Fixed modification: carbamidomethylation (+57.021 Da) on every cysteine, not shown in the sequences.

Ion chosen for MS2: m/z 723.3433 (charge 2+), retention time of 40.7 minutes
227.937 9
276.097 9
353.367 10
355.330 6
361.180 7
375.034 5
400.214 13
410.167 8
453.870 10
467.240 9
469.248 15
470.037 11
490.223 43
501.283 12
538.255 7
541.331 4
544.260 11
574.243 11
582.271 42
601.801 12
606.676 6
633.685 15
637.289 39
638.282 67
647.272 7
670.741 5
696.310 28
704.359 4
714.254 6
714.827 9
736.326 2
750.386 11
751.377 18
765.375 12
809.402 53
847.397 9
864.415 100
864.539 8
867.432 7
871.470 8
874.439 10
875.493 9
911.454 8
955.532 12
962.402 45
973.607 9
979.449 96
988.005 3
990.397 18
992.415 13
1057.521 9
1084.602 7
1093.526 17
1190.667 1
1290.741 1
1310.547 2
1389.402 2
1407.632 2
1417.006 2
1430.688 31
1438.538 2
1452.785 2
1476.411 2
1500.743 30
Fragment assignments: y3 = 361.18 | y4 = 490.22 | y5 = 637.29 | y6 = 750.39 | y7 = 864.42 | y8 = 979.45 | b4 = 467.24 | b5 = 582.27 | b6 = 696.31 | b7 = 809.40 | y7-NH3 = 847.40 | y8-NH3 = 962.40 | y9-NH3 2+ = 538.26 | precursor-NH3 2+ = 714.83
Top hit: [-17.0265]-QELLDNLFEDAR
Probability correct: 99%
Precursor mass error: -7.9 ppm
Explained intensity: 50%
Backbone bonds with an ion: 6 of 11
Organism: Periconia digitata
Neutral mass: 1444.672 Da
Stretches of unproven order: Q1-L4, D10-R12

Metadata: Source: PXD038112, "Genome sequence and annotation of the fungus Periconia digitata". The specimen is from Periconia digitata. The proteins underwent trypsin digestion. MS used: timsTOF Pro.